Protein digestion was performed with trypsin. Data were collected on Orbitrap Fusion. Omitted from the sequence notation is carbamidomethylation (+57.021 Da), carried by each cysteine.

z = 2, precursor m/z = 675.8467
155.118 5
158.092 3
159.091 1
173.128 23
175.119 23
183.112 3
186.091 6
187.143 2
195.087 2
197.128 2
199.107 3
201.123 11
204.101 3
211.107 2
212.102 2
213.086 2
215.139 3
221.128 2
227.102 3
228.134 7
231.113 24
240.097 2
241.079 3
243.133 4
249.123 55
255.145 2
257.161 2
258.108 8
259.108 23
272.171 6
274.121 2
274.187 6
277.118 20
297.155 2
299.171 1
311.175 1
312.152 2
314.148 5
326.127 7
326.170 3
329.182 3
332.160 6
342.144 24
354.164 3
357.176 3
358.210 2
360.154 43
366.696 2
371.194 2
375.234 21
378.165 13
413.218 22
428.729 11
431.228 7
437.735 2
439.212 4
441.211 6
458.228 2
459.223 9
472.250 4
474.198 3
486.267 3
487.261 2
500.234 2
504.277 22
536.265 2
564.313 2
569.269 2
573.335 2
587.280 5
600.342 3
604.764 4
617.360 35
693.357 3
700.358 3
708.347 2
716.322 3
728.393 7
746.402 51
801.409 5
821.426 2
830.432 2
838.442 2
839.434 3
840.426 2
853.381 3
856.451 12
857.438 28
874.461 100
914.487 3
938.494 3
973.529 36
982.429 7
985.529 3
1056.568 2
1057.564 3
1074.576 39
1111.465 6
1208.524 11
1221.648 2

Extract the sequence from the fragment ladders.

The precursor sits at m/z 675.8467 with charge 2+, so the neutral mass is 1349.679 Da.

y series, read from the C-terminus, beginning at water plus a proton (19.018):
y1 175.119: +156.101 = R
y2 274.187: +99.068 = V
y3 375.234: +101.047 = T
y4 504.277: +129.043 = E
y5 617.360: +113.083 = L/I
y6 746.402: +129.042 = E
y7 874.461: +128.059 = Q
y8 973.529: +99.068 = V
y9 1074.576: +101.047 = T
y10 1221.648: +147.072 = F
Last y -> MH+ (whole peptide): 129.04 = E

b series | from N-terminus | start H+ (1.007):
b2 277.118: +276.111 = perhaps E + F (order unknown)
b3 378.165: +101.047 = T

Matched to EFTVQELETVR, 1349.683 Da calc. The steps do not tell L from I, so the letters chosen there are not shown by the ladders.

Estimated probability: 99%
Marked peaks:
- y1-NH3, 158.092
- TV-CO internal, 173.128
- y1, 175.119
- TV-H2O internal, 183.112
- TV internal, 201.123
- EL-CO internal, 215.139
- VQ internal, 228.134
- QE-H2O internal, 240.097
- EL internal, 243.133
- a2, 249.123
- y2-NH3, 257.161
- QE internal, 258.108
- b2-H2O, 259.108
- y2, 274.187
- b2, 277.118
- TVQ internal, 329.182
- VQE internal, 357.176
- y3-NH3, 358.210
- b3-H2O, 360.154
- QEL internal, 371.194
- y3, 375.234
- b3, 378.165
- y7-H2O²⁺, 428.729
- y7²⁺, 437.735
- b4-H2O, 459.223
- y4-H2O, 486.267
- QELE internal, 500.234
- y4, 504.277
- b5-H2O, 587.280
- y5, 617.360
- b6-H2O, 716.322
- y6-H2O, 728.393
- y6, 746.402
- y7-H2O, 856.451
- y7-NH3, 857.438
- y7, 874.461
- y8, 973.529
- y9-H2O, 1056.568
- y9, 1074.576
- y10, 1221.648